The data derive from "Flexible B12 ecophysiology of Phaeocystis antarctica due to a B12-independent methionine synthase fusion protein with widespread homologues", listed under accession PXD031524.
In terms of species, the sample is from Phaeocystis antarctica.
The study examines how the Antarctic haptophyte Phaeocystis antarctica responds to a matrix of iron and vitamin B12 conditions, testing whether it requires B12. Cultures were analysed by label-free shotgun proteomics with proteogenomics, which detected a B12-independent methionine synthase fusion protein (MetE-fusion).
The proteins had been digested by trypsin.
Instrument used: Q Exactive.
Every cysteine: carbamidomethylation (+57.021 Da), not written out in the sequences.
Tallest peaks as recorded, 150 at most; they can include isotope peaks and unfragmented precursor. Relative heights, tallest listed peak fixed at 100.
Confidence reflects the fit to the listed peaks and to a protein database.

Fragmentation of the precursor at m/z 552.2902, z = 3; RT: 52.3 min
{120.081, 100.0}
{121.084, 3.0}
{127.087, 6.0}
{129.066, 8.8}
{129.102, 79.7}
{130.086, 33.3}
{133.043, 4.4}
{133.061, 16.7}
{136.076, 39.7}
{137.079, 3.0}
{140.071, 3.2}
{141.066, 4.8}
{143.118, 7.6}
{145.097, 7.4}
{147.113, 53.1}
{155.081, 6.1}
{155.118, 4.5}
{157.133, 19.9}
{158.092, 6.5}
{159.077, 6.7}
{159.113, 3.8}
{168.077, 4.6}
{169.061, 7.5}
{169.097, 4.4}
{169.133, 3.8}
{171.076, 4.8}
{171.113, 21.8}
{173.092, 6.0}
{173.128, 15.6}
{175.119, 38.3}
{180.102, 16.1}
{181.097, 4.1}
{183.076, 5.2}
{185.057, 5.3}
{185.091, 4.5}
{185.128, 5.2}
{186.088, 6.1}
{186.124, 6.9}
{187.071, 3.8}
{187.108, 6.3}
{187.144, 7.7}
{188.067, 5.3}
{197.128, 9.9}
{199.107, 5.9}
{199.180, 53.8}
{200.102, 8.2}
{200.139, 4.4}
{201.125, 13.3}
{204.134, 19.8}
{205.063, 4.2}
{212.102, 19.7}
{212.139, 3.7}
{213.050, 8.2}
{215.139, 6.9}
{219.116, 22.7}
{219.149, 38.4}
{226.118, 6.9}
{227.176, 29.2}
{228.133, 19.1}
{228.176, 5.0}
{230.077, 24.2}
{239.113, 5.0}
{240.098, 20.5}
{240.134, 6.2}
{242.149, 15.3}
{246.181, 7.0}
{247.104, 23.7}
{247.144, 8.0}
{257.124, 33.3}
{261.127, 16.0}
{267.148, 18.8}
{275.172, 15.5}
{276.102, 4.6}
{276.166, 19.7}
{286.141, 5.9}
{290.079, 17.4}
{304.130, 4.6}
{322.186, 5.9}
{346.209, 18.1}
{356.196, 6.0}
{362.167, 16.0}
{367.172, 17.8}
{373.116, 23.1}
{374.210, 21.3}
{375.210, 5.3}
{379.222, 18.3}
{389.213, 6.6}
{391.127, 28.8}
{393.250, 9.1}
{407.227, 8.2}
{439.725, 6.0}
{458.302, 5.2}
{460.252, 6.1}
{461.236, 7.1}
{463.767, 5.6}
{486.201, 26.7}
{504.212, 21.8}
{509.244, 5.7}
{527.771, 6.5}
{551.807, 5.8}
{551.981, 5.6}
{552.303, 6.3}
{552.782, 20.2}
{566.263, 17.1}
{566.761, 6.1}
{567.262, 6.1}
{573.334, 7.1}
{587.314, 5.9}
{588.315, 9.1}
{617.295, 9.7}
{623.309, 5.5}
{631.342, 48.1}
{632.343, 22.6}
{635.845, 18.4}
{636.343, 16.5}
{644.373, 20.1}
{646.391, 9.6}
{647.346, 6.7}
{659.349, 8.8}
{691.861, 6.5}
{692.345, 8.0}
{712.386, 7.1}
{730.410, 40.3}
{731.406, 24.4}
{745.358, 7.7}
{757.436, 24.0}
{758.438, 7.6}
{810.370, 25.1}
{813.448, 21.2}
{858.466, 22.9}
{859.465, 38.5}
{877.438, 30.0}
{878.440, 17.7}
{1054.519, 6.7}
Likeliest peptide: QGAQPTDTVHNIFVK
Conf.: high, 99%
Also possible: nothing close
Calculated monoisotopic mass: 1653.8475 Da
Matched intensity: 27%
Cleavages seen: 8 of 14
Protein: Ribosomal protein S16 (rps16, G9FIB6)
Neutral mass: 1653.849 Da
Peak annotations: 120.08 -> F immonium | 121.08 -> F immonium 13C | 129.10 -> y1-H2O | 130.09 -> y1-NH3 | 147.11 -> y1 | 158.09 -> a2 | 168.08 -> b2-H2O | 169.06 -> b2-NH3 | 186.09 -> b2 | 197.13 -> y3^2+ | 239.11 -> b3-H2O | 240.10 -> b3-NH3 | 246.18 -> y2 | 257.12 -> b3 | 367.17 -> b4-H2O | 379.22 -> y6^2+ | 393.25 -> y3 | 509.24 -> b10-H2O^2+ | 566.26 -> b6-NH3 | 567.26 -> b6-NH3 13C | 587.31 -> y10^2+ | 635.85 -> y11^2+ | 636.34 -> y11^2+ 13C | 757.44 -> y6 | 758.44 -> y6 13C